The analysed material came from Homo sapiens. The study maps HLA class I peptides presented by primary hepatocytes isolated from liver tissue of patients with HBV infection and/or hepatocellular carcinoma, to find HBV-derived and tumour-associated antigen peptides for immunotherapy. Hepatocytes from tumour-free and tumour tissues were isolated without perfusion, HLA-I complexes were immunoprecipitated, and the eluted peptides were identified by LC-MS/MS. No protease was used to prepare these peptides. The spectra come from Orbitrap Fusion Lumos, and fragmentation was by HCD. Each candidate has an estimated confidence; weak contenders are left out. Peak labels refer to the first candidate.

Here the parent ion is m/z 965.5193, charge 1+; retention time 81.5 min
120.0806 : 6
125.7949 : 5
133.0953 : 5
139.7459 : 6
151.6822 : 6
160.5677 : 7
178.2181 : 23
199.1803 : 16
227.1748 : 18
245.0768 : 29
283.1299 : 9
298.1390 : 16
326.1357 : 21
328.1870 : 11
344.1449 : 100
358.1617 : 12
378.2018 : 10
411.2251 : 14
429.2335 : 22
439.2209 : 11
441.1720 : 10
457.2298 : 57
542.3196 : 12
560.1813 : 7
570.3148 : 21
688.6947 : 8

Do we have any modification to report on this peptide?
The answer is no.

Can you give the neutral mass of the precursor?
Taking the proton mass 1.00728 off the m/z and then multiplying by 1 gives 964.512 Da.

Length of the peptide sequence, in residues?
8 residues long.

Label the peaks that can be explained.
199.1803 [int II-CO], 227.1748 [int II], 245.0768 [b2], 283.1299 [y2], 328.1870 [int DVI], 344.1449 [b3], 378.2018 [y3-H2O], 429.2335 [a4], 439.2209 [b4-H2O], 457.2298 [b4], 542.3196 [a5], 570.3148 [b5]

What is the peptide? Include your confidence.
- EDVIILTY - 0.99

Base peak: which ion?
Identity of m/z 344.1449: b3 - the first 3 residues (EDV), charge 1+.

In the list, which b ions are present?
b2, b3, b4 and b5.